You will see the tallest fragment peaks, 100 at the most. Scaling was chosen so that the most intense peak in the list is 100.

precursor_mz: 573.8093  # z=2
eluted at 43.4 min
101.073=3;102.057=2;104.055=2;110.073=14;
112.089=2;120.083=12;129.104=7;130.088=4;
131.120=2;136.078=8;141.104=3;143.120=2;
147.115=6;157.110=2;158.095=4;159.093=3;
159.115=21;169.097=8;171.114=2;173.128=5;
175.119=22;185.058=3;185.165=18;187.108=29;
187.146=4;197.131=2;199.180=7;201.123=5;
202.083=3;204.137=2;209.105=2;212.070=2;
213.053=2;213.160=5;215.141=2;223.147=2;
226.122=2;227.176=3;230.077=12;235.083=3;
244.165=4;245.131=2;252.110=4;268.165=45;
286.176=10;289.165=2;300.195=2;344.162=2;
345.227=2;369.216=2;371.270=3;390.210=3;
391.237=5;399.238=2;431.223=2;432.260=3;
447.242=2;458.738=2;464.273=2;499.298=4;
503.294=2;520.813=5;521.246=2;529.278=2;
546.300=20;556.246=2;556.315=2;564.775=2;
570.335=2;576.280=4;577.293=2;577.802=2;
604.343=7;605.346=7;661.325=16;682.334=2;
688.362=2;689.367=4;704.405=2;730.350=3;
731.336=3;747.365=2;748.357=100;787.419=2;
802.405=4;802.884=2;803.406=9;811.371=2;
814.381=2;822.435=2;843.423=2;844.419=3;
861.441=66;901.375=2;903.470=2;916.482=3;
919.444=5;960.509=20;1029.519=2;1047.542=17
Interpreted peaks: 175.119 is y1 +R, 345.227 is y3 +GL, 432.260 is y4 +S, 546.300 is y5 +N, 661.325 is y6 +D, 748.357 is y7 +S, 861.441 is y8 +I, 431.223 is y8^2, 960.509 is y9 +V, 1047.542 is y10 +S, 187.108 is b2 +VS, 286.176 is b3 +V, 157.110 is y1-18, 158.095 is y1-17, 529.278 is y5-17, 730.350 is y7-18, 731.336 is y7-17, 843.423 is y8-18, 844.419 is y8-17, 169.097 is b2-18, 268.165 is b3-18, 159.115 is a2, 143.120 is int. GL-28, 171.114 is int. GL, 173.128 is int. IS-28, 185.165 is int. VI-28, 201.123 is int. IS, 202.083 is int. NS, 213.160 is int. VI, 230.077 is int. DN
Leading candidate: VSVISDNSGLR 0.99
Chemical formula: C47H83N15O18
Calculated mass: 1145.6041 Da
Precursor error: -0.0 ppm
Bonds covered: 9 of 10
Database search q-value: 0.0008
From protein: Laminin subunit alpha-3 (LAMA3, Q16787)
Taxon: Homo sapiens
Observed mass: 1145.604 Da

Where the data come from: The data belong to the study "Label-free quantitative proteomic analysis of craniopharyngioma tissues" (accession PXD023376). Taxonomy: Homo sapiens. The digest was prepared with trypsin. How were the spectra acquired? On Q Exactive Plus, using HCD.